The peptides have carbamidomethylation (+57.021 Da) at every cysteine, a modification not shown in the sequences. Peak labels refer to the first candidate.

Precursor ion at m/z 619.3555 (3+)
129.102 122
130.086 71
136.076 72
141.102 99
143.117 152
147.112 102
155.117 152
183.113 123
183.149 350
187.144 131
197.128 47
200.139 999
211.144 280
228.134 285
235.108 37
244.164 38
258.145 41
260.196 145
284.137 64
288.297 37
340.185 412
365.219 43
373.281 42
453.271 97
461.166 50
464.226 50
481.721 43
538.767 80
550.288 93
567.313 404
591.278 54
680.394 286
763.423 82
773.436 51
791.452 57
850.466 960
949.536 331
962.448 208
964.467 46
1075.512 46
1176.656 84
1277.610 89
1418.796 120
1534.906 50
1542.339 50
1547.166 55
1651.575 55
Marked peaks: 147.112 y1 | 260.196 y2 | 373.281 y3 | 187.144 y3 2+ | 850.466 y7 | 949.536 y8 | 1176.656 y10 | 1418.796 y12 | 228.134 b2 | 567.313 b5 | 680.394 b6 | 129.102 y1-H2O | 130.086 y1-NH3 | 550.288 b5-NH3 | 200.139 a2 | 183.149 internal IP-CO | 211.144 internal IP | 340.185 internal PIE | 453.271 internal IPIE
Interpretation: NIPIEINLVSNEFILK (confidence 99%)
Modifications: none
Elemental formula: C86H142N20O25
Calculated mass: 1855.0455 Da
Precursor mass error: -0.4 ppm
Intensity explained: 73%
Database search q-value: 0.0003
Precursor neutral mass: 1855.045 Da
Order not shown by the fragments: N1-I2, P3-I4, N7-L8, S10-F13

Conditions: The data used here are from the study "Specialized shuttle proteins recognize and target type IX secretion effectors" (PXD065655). In terms of species, the sample is from Flavobacterium johnsoniae. Experimental condition: strain: CJ1827 (streptomycin-resistant derivative of ATCC 17061); material: cell lysate; medium: Casitone Yeast Extract (CYE); extract: anti-GFP co-immunoprecipitation after DSSO cross-linking. Cleavage enzyme: trypsin. Instrument for these spectra: Q Exactive Plus. Peaks come from MaxQuant's processed lists, in which most multiply charged fragments are given as 1+.